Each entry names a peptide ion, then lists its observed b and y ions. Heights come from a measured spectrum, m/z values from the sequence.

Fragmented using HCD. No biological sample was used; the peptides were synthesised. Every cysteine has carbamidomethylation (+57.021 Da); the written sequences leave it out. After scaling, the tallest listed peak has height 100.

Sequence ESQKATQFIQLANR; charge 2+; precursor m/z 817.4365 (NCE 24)
175.119 | 12% = y_1
289.162 | 20% = y_2
345.140 | 15% = b_3
360.199 | 33% = y_3
473.235 | 11% = b_4
473.283 | 22% = y_4
544.273 | 43% = b_5
581.322 | 2% = y_10(2+)
601.342 | 47% = y_5
645.370 | 50% = y_11(2+)
709.399 | 28% = y_12(2+)
714.426 | 31% = y_6
752.915 | 37% = y_13(2+)
773.379 | 16% = b_7
861.494 | 53% = y_7
920.447 | 9% = b_8
989.553 | 37% = y_8
1033.531 | 13% = b_9
1090.600 | 84% = y_9
1161.637 | 100% = y_10
1274.674 | 9% = b_11
1289.732 | 14% = y_11
1345.711 | 5% = b_12
1459.754 | 4% = b_13

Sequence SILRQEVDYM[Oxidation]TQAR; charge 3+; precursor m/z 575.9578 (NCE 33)
175.119 | 18% = y_1
201.123 | 40% = b_2
238.135 | 2% = y_4(2+)
246.156 | 15% = y_2
299.687 | 2% = b_5(2+)
311.652 | 3% = y_5(2+)
314.207 | 3% = b_3
364.208 | 10% = b_6(2+)
374.215 | 28% = y_3
393.184 | 9% = y_6(2+)
413.743 | 2% = b_7(2+)
470.309 | 12% = b_4
471.256 | 4% = b_8(2+)
475.262 | 100% = y_4
552.788 | 1% = b_9(2+)
598.367 | 16% = b_5
622.298 | 53% = y_5
706.833 | 10% = y_11(2+)
727.410 | 79% = b_6
763.375 | 67% = y_12(2+)
785.361 | 27% = y_6
826.478 | 19% = b_7
900.388 | 36% = y_7
941.505 | 92% = b_8
999.456 | 3% = y_8
1104.568 | 13% = b_9

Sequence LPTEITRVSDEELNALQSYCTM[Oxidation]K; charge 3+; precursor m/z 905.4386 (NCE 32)
147.113 | 18% = y_1
211.144 | 31% = b_2
294.148 | 16% = y_2
312.192 | 10% = b_3
395.196 | 33% = y_3
441.234 | 27% = b_4
555.227 | 33% = y_4
621.322 | 14% = b_11(2+)
685.844 | 100% = b_12(2+)
718.290 | 31% = y_5
799.407 | 59% = b_14(2+)
805.322 | 84% = y_6
811.467 | 8% = b_7
834.926 | 55% = b_15(2+)
891.468 | 10% = b_16(2+)
910.536 | 14% = b_8
933.380 | 73% = y_7
1046.464 | 63% = y_8
1112.595 | 20% = b_10
1117.502 | 35% = y_9
1160.560 | 14% = b_20(2+)
1231.545 | 22% = y_10
1241.637 | 10% = b_11
1252.586 | 24% = y_21(2+)
1370.680 | 65% = b_12
1483.764 | 16% = b_13
1668.844 | 8% = b_15

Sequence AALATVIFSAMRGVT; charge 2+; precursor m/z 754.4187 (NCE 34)
120.066 | 19% = y_1
143.081 | 14% = b_2
219.134 | 4% = y_2
256.166 | 56% = b_3
327.203 | 15% = b_4
428.250 | 8% = b_5
432.257 | 10% = y_4
527.319 | 8% = b_6
540.797 | 4% = y_10(2+)
563.297 | 13% = y_5
634.334 | 15% = y_6
721.366 | 45% = y_7
868.435 | 71% = y_8
981.519 | 100% = y_9
1080.587 | 33% = y_10
1181.635 | 33% = y_11
1252.672 | 16% = y_12

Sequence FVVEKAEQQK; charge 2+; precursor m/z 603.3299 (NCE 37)
147.113 | 15% = y_1
247.144 | 100% = b_2
275.171 | 9% = y_2
346.213 | 12% = b_3
366.206 | 13% = y_6(2+)
403.230 | 12% = y_3
430.727 | 9% = y_7(2+)
475.255 | 7% = b_4
480.261 | 22% = y_8(2+)
529.796 | 14% = y_9(2+)
532.273 | 25% = y_4
603.310 | 69% = y_5
674.387 | 5% = b_6
731.405 | 53% = y_6
803.430 | 4% = b_7
860.447 | 57% = y_7
931.488 | 2% = b_8
959.516 | 79% = y_8
1058.584 | 4% = y_9

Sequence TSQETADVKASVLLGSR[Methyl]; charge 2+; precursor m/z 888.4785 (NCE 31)
189.087 | 3% = b_2
189.135 | 10% = y_1
317.146 | 5% = b_3
333.188 | 12% = y_3
446.188 | 24% = b_4
446.272 | 11% = y_4
547.236 | 4% = b_5
559.356 | 19% = y_5
615.364 | 3% = y_12(2+)
618.273 | 5% = b_6
658.425 | 12% = y_6
665.888 | 35% = y_13(2+)
730.409 | 19% = y_14(2+)
733.300 | 30% = b_7
745.457 | 39% = y_7
794.439 | 26% = y_15(2+)
816.494 | 80% = y_8
832.368 | 8% = b_8
837.955 | 6% = y_16(2+)
944.589 | 100% = y_9
1031.500 | 12% = b_10
1043.657 | 62% = y_10
1118.532 | 4% = b_11
1158.684 | 57% = y_11
1229.721 | 49% = y_12
1330.769 | 41% = y_13
1459.812 | 14% = y_14

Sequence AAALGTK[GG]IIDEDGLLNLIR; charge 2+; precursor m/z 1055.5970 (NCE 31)
143.081 | 6% = b_2
175.119 | 23% = y_1
214.119 | 36% = b_3
288.203 | 12% = y_2
327.203 | 9% = b_4
401.287 | 9% = y_3
515.330 | 25% = y_4
628.414 | 19% = y_5
727.410 | 27% = b_7
798.520 | 41% = y_7
813.465 | 13% = y_13(2+)
840.494 | 31% = b_8
863.989 | 20% = y_14(2+)
892.499 | 36% = y_15(2+)
913.547 | 28% = y_8
949.041 | 30% = y_16(2+)
953.578 | 13% = b_9
984.560 | 26% = y_17(2+)
1042.589 | 42% = y_9
1068.605 | 10% = b_10
1157.616 | 91% = y_10
1270.700 | 100% = y_11
1383.784 | 68% = y_12
1625.922 | 27% = y_13
1726.970 | 12% = y_14

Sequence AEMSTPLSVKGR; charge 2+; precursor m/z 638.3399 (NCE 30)
175.119 | 2% = y_1
201.087 | 36% = b_2
232.140 | 5% = y_2
332.127 | 9% = b_3
360.235 | 6% = y_3
378.740 | 21% = y_7(2+)
419.159 | 4% = b_4
429.264 | 9% = y_8(2+)
459.304 | 2% = y_4
472.780 | 8% = y_9(2+)
520.207 | 2% = b_5
538.300 | 22% = y_10(2+)
546.336 | 9% = y_5
602.821 | 6% = y_11(2+)
659.420 | 5% = y_6
756.473 | 100% = y_7
857.520 | 16% = y_8
944.552 | 31% = y_9
1075.593 | 16% = y_10